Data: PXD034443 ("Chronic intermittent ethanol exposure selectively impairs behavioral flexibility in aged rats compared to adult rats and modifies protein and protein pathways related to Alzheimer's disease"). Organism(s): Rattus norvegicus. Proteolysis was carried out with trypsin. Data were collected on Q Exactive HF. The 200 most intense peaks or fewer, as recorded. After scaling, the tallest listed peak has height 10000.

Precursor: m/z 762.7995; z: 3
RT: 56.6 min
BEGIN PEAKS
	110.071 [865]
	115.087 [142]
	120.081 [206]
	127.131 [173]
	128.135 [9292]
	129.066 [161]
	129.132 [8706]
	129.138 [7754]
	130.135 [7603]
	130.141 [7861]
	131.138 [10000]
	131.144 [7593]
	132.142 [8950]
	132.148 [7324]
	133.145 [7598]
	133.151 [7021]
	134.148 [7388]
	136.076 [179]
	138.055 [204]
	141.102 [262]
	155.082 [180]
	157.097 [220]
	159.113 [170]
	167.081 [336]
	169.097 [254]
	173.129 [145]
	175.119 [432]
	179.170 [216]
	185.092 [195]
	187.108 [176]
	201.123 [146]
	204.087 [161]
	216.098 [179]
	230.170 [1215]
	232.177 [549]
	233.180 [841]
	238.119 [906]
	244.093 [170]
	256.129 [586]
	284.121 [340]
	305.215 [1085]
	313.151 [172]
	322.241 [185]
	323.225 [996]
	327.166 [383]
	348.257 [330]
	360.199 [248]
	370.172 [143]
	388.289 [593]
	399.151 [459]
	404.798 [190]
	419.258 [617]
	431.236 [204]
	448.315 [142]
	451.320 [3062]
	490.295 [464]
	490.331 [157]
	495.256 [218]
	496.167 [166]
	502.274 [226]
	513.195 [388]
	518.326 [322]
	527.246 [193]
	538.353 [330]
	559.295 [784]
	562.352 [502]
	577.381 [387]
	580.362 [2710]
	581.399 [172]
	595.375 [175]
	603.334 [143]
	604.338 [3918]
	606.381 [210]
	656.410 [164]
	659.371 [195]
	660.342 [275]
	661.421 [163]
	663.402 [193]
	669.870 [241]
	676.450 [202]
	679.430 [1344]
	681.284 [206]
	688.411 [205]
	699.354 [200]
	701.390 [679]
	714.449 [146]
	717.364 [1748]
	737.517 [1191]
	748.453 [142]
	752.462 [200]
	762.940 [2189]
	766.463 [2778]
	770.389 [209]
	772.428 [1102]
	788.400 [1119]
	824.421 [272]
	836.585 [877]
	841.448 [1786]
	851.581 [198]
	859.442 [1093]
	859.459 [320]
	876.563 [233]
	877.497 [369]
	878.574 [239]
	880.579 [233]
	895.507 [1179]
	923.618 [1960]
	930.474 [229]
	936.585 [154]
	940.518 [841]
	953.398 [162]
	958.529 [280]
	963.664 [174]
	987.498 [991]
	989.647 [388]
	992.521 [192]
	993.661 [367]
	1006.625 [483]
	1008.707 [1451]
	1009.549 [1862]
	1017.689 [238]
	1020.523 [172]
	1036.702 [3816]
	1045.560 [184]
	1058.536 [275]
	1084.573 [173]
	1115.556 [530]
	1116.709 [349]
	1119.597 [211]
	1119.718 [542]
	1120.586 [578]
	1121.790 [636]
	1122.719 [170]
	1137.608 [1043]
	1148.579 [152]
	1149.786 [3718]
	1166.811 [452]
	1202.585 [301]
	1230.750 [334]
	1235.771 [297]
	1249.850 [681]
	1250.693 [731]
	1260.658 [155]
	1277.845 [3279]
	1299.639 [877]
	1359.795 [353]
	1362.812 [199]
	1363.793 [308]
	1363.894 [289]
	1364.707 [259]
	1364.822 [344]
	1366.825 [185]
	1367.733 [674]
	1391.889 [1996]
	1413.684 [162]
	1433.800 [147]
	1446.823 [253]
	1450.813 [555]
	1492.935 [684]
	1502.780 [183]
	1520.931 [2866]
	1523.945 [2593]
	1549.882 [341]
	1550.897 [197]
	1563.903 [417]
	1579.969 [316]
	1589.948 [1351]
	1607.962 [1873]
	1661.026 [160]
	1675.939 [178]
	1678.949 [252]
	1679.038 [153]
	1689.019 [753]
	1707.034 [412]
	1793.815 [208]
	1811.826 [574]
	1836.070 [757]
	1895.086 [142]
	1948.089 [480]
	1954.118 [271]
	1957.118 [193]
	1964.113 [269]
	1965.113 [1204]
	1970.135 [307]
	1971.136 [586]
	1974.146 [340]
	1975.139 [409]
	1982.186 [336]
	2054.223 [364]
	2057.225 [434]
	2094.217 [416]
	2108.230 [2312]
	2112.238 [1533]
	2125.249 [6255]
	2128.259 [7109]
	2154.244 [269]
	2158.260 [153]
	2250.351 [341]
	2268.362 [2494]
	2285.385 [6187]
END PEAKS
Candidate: (+304.21)-K(+304.21)VSLLQNESVEK(+304.21)
Match probability: 0.99
Lower-ranked matches: n/a
Monoisotopic mass: 2285.3776 Da | Precursor mass error: -0.4 ppm | Share of listed intensity explained: 63% | Bonds covered: 11 of 11 | From protein: TNF receptor-associated factor (Traf3, A0A0G2K7X2) | Protein positions: 315-326 | Taxon: Rattus norvegicus | Observed mass: 2285.377 Da | Stretches of unproven order: none
Peak labels: 127.131: tag reporter, 128.135: tag reporter, 129.132: tag reporter, 129.138: tag reporter, 130.135: tag reporter, 130.141: tag reporter, 131.138: tag reporter, 131.144: tag reporter, 132.142: tag reporter, 132.148: tag reporter, 133.145: tag reporter, 133.151: tag reporter, 134.148: tag reporter, 305.215: tag ion, 451.320: y1, 562.352: y2-H2O, 580.362: y2, 661.421: y3-H2O, 679.430: y3, 737.517: b1, 748.453: y4-H2O, 752.462: b8-NH3++, 766.463: y4, 836.585: b2, 877.497: y5-H2O, 895.507: y5, 923.618: b3, 992.521: y6-NH3, 1008.707: a4, 1009.549: y6, 1036.702: b4, 1119.597: y7-H2O, 1120.586: y7-NH3, 1121.790: a5, 1137.608: y7, 1149.786: b5, 1249.850: a6, 1250.693: y8, 1277.845: b6, 1363.894: a7, 1391.889: b7, 1450.813: y10, 1492.935: a8, 1520.931: b8, 1549.882: y11, 1550.897: y11 M+1, 1579.969: a9, 1589.948: b9-H2O, 1607.962: b9, 1679.038: a10, 1689.019: b10-H2O, 1707.034: b10, 1836.070: b11